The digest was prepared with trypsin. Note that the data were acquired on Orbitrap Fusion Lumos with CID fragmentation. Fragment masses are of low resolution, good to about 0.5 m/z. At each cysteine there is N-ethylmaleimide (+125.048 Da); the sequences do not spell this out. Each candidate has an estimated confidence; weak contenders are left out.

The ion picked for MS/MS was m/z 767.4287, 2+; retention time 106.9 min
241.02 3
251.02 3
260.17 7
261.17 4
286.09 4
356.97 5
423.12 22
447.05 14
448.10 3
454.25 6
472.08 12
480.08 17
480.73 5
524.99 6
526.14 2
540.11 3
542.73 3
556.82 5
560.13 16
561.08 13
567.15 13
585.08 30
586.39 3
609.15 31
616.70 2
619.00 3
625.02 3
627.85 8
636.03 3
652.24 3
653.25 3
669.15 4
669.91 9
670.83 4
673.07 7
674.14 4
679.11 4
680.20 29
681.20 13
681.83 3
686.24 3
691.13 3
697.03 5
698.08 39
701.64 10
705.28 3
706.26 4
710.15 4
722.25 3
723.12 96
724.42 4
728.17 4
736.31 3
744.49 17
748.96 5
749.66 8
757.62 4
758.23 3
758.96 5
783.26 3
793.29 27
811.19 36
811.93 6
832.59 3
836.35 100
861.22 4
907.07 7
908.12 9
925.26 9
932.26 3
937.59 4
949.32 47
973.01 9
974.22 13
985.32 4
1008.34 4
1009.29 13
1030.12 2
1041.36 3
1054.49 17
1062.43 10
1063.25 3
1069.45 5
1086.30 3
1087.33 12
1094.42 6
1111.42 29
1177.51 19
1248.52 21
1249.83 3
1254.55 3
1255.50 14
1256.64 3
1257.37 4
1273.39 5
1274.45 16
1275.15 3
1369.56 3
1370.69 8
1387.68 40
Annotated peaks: y2 at 260.17, y3 at 423.12, y4 at 480.08, y5 at 609.15, y6 at 723.12, y7 at 836.35, y8 at 949.32, y9 at 1062.43, y10 at 1177.51, y11 at 1248.52, b3 at 286.09, b4 at 356.97, b5 at 472.08, b6 at 585.08, b7 at 698.08, b8 at 811.19, b9 at 925.26, b10 at 1054.49, b11 at 1111.42, b12 at 1274.45, b13 at 1387.68, y6-18 at 705.28, y6-17 at 706.26, b6-18 at 567.15, b7-18 at 680.20, b8-18 at 793.29, b11-17 at 1094.42, b12-17 at 1257.37, b13-18 at 1369.56, b7-18 13C at 681.20, y9 13C at 1063.25
Top hit: TAIADILLNEGYIK, 99%
Modified residues: none; Chemical formula: C70H116N16O22; Mass error: -1.4 ppm; Cleavages seen: 11 of 13; Order taken from the database: T1-I3